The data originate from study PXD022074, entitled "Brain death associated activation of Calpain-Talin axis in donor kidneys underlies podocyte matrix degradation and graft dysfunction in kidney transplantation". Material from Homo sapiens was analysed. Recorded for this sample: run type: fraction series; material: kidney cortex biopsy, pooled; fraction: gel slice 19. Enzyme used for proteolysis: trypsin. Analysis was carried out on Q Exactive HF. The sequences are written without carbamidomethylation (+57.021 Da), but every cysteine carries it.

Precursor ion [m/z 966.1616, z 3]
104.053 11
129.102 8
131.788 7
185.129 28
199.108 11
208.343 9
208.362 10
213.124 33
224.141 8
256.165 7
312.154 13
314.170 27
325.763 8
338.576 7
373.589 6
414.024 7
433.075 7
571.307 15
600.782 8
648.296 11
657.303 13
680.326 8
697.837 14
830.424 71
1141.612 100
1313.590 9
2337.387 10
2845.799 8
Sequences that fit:
  (+42.01)-VATPVDWKDGDSVMVLPTIPEEEAKK, 0.35
Precursor neutral mass: 2895.463 Da
Fragment annotation:
  830.424 y7
  1141.612 y10
  571.307 y10(2+)
  213.124 b2
  314.170 b3
  1313.590 b12
  657.303 b12(2+)
  129.102 y1-H2O
  648.296 b12-H2O(2+)
  697.837 b13-H2O(2+)
  185.129 a2
  199.108 internal TP
  312.154 internal PVD
  104.053 imm M